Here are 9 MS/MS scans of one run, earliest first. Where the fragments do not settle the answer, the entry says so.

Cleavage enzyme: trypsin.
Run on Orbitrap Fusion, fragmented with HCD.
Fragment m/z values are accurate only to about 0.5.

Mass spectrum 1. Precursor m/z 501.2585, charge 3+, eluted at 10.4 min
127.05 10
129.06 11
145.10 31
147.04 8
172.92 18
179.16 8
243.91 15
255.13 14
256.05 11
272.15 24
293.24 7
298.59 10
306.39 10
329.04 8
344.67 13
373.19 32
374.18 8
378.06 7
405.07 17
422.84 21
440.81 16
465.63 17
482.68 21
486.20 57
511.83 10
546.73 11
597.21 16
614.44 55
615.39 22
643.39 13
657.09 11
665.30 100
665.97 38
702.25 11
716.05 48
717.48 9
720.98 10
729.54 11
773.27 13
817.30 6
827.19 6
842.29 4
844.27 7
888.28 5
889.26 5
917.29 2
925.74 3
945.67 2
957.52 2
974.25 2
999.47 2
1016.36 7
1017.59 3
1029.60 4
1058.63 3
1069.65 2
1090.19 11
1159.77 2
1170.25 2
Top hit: ATTERDVN(deam)QLTPR
Est. probability: 0.65
Next best: ATTERDVNQ(deam)LTPR (0.30)
What each peak is, assuming the first: a_2 (145.10) | b_2 (172.92) | y_4++ (243.91) | y_2-NH3 (255.13) | y_2 (272.15) | y_3 (373.19) | y_3 isotope (374.18) | y_4 (486.20) | y_5-NH3 (597.21) | y_5 (614.44) | y_5 isotope (615.39) | y_11++ (665.30) | y_12++ (716.05) | y_6 (729.54) | b_7 (773.27) | b_8 (888.28) | b_9 (1016.36)

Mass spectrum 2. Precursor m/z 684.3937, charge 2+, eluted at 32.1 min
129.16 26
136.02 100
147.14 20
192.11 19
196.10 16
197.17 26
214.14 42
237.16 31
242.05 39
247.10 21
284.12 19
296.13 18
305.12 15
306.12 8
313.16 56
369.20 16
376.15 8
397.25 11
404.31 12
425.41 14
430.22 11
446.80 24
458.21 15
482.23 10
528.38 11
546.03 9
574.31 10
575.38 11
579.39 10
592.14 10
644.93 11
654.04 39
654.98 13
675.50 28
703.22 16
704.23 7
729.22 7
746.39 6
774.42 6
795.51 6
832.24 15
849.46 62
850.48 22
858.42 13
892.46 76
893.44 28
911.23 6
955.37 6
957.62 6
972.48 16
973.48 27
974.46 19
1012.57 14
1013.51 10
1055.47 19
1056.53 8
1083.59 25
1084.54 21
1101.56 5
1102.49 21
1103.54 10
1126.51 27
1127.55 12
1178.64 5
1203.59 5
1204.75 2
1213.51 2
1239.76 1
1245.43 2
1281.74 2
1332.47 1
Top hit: QLAYPINK(carb)LHK
Est. probability: 0.85
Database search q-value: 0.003
What each peak is: immonium Y (136.02) | y_1 (147.14) | a_2 (214.14) | b_2 (242.05) | y_2 (284.12) | b_3-NH3 (296.13) | b_3 (313.16) | y_3 (397.25) | y_7++ (446.80) | b_4-H2O (458.21) | y_8++ (528.38) | parent-H2O++ (675.50) | y_6 (795.51) | y_7 (892.46) | y_7 isotope (893.44) | y_8 (1055.47) | y_9 (1126.51) | y_9 isotope (1127.55) | b_10-H2O (1203.59) | b_10-H2O isotope (1204.75)

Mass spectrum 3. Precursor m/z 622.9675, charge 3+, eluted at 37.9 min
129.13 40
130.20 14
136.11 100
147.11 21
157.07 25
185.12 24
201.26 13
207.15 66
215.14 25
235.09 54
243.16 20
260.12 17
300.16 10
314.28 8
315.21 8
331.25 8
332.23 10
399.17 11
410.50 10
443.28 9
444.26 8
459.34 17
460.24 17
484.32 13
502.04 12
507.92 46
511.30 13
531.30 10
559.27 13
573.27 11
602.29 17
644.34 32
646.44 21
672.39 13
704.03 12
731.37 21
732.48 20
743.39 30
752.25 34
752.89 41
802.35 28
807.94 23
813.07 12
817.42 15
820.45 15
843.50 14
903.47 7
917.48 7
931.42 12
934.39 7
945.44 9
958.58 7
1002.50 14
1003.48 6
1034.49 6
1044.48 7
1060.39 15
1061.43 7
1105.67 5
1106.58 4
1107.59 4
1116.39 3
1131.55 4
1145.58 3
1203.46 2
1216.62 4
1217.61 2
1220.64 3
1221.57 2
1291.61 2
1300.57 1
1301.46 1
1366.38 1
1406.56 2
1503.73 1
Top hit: MAKAGDVQSGGSDQERTK with an M+2 precursor
Est. probability: 0.98
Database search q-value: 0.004
What each peak is: y_1-H2O (129.13) | y_1 (147.11) | b_2-H2O (185.12) | b_3-NH3 (314.28) | b_5 (459.34) | b_11++ (502.04) | y_5-NH3 (644.34) | y_12++ (646.44) | y_13++ (704.03) | b_15++ (731.37) | y_8-NH3 (903.47) | b_10 (945.44) | b_11 (1002.50) | b_11 isotope (1003.48) | y_12 (1291.61) | y_13 (1406.56)

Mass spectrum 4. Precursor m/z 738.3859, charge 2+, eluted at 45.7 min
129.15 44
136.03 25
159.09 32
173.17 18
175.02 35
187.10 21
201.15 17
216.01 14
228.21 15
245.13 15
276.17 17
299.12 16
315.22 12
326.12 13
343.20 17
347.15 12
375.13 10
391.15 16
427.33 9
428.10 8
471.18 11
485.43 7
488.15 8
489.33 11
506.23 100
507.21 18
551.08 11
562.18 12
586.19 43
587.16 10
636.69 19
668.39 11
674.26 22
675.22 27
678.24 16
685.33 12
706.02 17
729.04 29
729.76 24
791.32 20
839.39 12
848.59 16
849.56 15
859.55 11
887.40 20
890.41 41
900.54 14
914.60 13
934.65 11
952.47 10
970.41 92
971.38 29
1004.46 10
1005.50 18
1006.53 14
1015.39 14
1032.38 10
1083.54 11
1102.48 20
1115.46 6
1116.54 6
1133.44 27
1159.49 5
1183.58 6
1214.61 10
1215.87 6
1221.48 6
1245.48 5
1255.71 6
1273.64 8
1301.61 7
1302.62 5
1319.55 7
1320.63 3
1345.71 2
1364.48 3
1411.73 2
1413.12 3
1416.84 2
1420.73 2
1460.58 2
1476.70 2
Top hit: SVRQDVLGDLMSR
Est. probability: 0.99
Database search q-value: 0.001
What each peak is: a_2 (159.09) | y_1 (175.02) | b_2 (187.10) | a_3 (315.22) | b_3-NH3 (326.12) | b_3 (343.20) | y_3-H2O (375.13) | b_4 (471.18) | y_4-H2O (488.15) | y_4 (506.23) | y_4 isotope (507.21) | b_5 (586.19) | b_5 isotope (587.16) | y_6 (678.24) | b_6 (685.33) | y_7 (791.32) | y_8 (890.41) | b_9-H2O (952.47) | b_9 (970.41) | b_9 isotope (971.38) | y_9 (1005.50) | y_9 isotope (1006.53) | b_10 (1083.54) | y_10-H2O (1115.46) | y_10 (1133.44) | b_11 (1214.61) | a_12 (1273.64) | b_12 (1301.61) | b_12 isotope (1302.62)

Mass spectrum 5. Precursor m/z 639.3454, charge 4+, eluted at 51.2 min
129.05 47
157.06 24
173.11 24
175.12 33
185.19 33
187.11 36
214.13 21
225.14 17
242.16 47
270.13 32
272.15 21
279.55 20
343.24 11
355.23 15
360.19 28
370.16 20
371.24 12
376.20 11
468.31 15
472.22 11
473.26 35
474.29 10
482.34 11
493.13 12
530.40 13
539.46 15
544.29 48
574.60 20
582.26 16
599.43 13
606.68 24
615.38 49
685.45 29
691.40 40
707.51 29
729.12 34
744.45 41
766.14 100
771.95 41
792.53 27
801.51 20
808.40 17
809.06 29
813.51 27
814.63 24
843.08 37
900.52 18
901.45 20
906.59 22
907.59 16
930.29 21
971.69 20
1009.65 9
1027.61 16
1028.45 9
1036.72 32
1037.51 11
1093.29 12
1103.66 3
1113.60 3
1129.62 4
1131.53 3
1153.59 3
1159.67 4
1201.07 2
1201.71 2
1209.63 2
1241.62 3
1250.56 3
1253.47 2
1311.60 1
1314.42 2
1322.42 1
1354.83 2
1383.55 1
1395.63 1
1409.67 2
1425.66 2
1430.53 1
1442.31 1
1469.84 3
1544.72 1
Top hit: no reliable match

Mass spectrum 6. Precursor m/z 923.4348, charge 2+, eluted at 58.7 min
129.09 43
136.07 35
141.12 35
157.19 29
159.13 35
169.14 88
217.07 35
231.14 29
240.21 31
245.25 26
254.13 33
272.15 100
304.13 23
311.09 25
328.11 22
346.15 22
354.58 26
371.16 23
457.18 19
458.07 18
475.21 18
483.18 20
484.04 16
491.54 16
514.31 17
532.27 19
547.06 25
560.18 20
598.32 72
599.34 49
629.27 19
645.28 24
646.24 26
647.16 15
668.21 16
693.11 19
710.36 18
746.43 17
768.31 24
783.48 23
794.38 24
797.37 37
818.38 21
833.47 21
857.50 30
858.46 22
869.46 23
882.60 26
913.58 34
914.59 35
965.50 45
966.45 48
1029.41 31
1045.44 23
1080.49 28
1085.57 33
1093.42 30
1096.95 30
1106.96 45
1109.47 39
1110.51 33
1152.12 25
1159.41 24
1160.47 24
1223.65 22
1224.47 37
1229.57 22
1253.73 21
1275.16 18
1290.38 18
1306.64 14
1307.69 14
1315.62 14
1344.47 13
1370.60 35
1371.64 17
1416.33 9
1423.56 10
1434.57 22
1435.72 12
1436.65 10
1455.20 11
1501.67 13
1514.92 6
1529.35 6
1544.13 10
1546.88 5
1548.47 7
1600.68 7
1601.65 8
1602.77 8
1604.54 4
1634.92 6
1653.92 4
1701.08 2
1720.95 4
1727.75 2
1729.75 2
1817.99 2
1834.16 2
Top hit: LMTEFNYNSVM(ox)Q(deam)VPR
Est. probability: 0.80
What each peak is: immonium Y (136.07) | y_1-H2O (157.19) | a_2 (217.07) | b_2 (245.25) | y_2-H2O (254.13) | y_2 (272.15) | b_3-H2O (328.11) | b_3 (346.15) | y_3 (371.16) | b_4-H2O (457.18) | b_4 (475.21) | y_4-NH3 (483.18) | y_5-H2O (629.27) | y_6 (746.43) | y_7 (833.47) | parent-H2O++ (914.59) | y_9-NH3 (1093.42) | y_9 (1110.51) | y_10 (1224.47) | y_13 (1601.65) | y_13 isotope (1602.77) | b_14-H2O (1653.92)

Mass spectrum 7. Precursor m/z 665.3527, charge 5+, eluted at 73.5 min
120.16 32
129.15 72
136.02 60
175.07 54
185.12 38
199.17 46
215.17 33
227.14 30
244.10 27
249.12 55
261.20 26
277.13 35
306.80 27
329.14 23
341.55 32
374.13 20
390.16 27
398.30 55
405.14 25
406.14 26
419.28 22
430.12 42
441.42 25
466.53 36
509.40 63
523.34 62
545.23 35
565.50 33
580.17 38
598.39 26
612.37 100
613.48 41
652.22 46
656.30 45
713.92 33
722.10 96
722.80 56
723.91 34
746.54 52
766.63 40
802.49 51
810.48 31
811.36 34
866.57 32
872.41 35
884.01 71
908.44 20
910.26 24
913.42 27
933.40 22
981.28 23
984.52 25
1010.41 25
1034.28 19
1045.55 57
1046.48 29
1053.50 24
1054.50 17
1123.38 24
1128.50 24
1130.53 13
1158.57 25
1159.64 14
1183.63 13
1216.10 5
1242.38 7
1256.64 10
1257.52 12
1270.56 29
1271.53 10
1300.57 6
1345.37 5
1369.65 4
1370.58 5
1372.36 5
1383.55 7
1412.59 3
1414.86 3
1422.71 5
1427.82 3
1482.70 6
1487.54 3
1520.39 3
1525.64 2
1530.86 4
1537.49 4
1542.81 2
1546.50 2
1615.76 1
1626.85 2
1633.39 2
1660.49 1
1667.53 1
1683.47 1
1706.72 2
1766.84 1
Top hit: LKEREEFLIPIYHQVAVQFADLHDTPGR with an M+1 precursor
Est. probability: 0.60
Next best: LKEREEFLIPIYHQ(deam)VAVQFADLHDTPGR (0.25)
What each peak is, assuming the first: immonium F (120.16) | immonium Y (136.02) | y_1 (175.07) | y_3 (329.14) | y_7++ (398.30) | y_4 (430.12) | y_14+++ (509.40) | b_8++ (523.34) | y_5 (545.23) | y_17+++ (652.22) | b_5 (656.30) | y_13++ (713.92) | y_19+++ (722.10) | b_12++ (766.63) | y_8 (910.26) | b_16++ or y_25+++ (984.52) | y_18++ (1034.28) | b_8 (1045.55) | b_8 isotope (1046.48) | y_10 (1128.50) | b_9 (1158.57) | b_9 isotope (1159.64) | y_11 (1256.64) | y_14 (1525.64)

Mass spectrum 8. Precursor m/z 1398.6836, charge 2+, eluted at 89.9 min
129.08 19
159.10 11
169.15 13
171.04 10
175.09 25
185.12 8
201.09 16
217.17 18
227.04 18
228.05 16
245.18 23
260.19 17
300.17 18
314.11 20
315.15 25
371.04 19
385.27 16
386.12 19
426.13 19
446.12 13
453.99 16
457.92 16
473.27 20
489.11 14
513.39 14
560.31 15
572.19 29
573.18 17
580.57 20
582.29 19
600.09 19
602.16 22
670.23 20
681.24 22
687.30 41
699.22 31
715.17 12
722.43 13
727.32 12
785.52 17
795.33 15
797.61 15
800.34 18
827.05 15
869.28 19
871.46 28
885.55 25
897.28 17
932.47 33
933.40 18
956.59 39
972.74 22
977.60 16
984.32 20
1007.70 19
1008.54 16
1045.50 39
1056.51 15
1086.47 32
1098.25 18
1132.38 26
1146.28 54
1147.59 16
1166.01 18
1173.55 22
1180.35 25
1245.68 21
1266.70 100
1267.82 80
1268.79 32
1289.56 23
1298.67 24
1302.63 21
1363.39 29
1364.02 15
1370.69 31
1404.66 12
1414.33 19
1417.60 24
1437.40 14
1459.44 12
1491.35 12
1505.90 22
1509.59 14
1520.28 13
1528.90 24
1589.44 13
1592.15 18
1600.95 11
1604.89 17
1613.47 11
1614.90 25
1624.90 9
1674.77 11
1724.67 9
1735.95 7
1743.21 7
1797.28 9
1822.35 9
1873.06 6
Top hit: SLIASQVWDMNFDSDTN(deam)AIDVAVKR
Est. probability: 0.65
What each peak is: immonium W (159.10) | y_1 (175.09) | b_2 (201.09) | b_3 (314.11) | b_4 (385.27) | y_4 (473.27) | y_5 or a_6 (572.19) | b_6-H2O (582.29) | b_6 (600.09) | y_6-NH3 (670.23) | b_7-H2O (681.24) | y_6 (687.30) | b_7 (699.22) | y_7 (800.34) | y_8 (871.46) | b_8 (885.55) | y_17++ (956.59) | b_11 (1245.68) | y_12 (1289.56) | y_23++ (1298.67) | y_13 (1404.66)

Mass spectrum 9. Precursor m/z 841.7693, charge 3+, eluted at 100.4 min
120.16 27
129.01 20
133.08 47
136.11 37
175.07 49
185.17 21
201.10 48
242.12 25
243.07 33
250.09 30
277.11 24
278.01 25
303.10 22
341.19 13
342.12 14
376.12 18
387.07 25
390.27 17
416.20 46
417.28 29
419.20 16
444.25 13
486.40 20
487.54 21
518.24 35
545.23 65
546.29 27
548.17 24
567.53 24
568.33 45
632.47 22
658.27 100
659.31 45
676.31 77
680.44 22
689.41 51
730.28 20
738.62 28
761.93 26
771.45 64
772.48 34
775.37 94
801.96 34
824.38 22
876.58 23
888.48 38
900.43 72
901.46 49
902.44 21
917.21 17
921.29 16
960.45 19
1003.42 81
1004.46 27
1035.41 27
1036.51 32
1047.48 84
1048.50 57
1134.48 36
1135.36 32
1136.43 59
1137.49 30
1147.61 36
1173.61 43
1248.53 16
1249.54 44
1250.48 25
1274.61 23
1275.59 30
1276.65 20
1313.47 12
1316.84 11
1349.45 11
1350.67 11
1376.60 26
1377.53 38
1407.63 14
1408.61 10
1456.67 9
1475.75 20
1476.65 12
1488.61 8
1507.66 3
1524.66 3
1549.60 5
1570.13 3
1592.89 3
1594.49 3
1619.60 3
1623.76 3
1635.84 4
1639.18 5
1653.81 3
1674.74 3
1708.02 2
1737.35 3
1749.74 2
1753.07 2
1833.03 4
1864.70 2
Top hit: NYNDVRTGDVIEVFEIIEIQR with an M+1 precursor
Est. probability: 0.60
Next best: NYN(deam)DVRTGDVIEVFEIIEIQR (0.35)
What each peak is, assuming the first: immonium F (120.16) | immonium Y (136.11) | y_1 (175.07) | a_2 (250.09) | b_2 (278.01) | y_2 (303.10) | y_3 (416.20) | b_9++ (518.24) | y_4 (545.23) | y_4 isotope (546.29) | b_10++ (567.53) | y_5 (658.27) | y_5 isotope (659.31) | b_13++ (738.62) | y_6 (771.45) | y_6 isotope (772.48) | y_13++ (801.96) | b_15++ (876.58) | y_7 (900.43) | y_7 isotope (901.46) | b_9 (1035.41) | y_8 (1047.48) | y_8 isotope (1048.50) | b_10 (1134.48) | b_10 isotope (1135.36) | y_10 (1275.59) | y_10 isotope (1276.65) | b_12 (1376.60) | b_13 (1475.75) | b_13 isotope (1476.65)